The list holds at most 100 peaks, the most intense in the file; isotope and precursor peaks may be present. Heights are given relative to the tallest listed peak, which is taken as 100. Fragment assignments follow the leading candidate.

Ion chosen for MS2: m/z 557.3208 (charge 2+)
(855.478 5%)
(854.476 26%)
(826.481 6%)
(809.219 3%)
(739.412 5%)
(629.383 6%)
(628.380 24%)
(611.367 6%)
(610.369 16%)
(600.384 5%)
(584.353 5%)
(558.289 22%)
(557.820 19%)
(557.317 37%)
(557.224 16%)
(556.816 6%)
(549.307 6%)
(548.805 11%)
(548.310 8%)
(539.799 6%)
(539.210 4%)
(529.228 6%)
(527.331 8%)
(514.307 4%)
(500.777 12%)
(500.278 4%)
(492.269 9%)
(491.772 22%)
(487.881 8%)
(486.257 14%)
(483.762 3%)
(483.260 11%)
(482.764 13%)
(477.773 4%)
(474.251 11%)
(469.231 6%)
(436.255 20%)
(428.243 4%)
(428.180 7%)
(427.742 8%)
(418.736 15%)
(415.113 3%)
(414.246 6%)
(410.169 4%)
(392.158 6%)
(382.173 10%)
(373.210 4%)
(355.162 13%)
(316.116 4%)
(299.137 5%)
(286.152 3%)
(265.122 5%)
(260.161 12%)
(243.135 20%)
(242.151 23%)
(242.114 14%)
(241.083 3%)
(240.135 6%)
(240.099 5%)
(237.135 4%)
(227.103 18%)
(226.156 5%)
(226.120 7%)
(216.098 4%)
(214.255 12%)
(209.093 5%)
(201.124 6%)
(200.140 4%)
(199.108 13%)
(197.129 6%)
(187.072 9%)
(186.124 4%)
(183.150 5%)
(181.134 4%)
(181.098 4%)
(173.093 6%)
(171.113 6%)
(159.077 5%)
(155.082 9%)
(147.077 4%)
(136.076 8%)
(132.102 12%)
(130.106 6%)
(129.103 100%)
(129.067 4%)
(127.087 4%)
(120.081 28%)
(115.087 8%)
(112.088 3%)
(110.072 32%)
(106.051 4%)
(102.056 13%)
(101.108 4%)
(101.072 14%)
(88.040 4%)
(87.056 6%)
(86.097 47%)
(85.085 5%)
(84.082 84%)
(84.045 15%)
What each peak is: 132.102 y1+ +L | 260.161 y2+ +Q | 486.257 y4+ +PE | 286.152 b2+ +RE | 414.246 b3+ +K | 527.331 b4+ +L | 628.380 b5+ +T | 854.476 b7+ +PE | 427.742 b7++ | 491.772 b8++ +Q | 242.151 y2-H2O+ | 243.135 y2-NH3+ | 469.231 y4-NH3+ | 610.369 b5-H2O+ | 418.736 b7-H2O++ | 482.764 b8-H2O++ | 483.260 b8-NH3++ | 600.384 a5+ | 826.481 a7+ | 548.310 precursor-H2O++ | 548.805 precursor-NH3++ | 557.317 precursor++ | 355.162 internal-PEQ | 84.045 immonium E-H2O | 84.082 immonium K-NH3 | 86.097 immonium L/I | 101.072 immonium Q | 101.108 immonium K | 102.056 immonium E | 112.088 immonium R-NH3 | 85.085 immonium K-NH3 M+1 | 428.243 b7++ M+1 | 483.762 b8-NH3++ M+1 | 492.269 b8++ M+1 | 549.307 precursor-NH3++ M+1 | 557.820 precursor++ M+1 | 611.367 b5-H2O+ M+1 | 629.383 b5+ M+1 | 855.478 b7+ M+1
Suggested sequence: REKLTPEQL, firm, 99%
Formula: C48H84N14O16
Calculated mass: 1112.6190 Da
Mass error: +7.2 ppm
Protein match: Cytochrome c oxidase assembly factor 3 homolog, mitochondrial (COA3, Q9Y2R0)
Observed mass: 1112.627 Da
Order taken from the database: R1-E2, P6-E7

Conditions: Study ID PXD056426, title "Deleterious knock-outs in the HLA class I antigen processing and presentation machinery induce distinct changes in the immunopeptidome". The sample was taken from Homo sapiens. Digestion: none; peptides measured without protease treatment. Data were collected with HCD fragmentation on Q Exactive HF.